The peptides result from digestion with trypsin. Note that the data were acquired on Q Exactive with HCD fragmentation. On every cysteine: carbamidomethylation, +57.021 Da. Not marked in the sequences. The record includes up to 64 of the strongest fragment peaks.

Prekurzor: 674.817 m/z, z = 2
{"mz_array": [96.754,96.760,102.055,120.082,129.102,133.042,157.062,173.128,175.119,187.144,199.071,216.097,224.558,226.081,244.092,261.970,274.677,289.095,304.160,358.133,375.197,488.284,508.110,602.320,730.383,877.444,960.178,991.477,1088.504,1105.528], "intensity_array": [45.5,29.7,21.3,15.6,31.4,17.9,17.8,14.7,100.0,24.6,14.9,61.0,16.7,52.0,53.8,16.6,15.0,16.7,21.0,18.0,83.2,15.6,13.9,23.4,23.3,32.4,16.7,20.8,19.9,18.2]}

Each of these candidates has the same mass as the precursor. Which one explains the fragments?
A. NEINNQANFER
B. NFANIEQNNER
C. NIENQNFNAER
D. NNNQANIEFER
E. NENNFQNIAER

E (NENNFQNIAER).

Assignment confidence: confident, 99%
Fragment assignments: y1 175.119; y3 375.197; a2 216.097; b2 244.092; b2-H2O 226.081; y7 877.444; y5 602.320; y6 730.383; Imm-E 102.055; y2 304.160; y8 991.477; y9-NH3 1088.504; y9 1105.528; b3 358.133; Imm-F 120.082; y4 488.284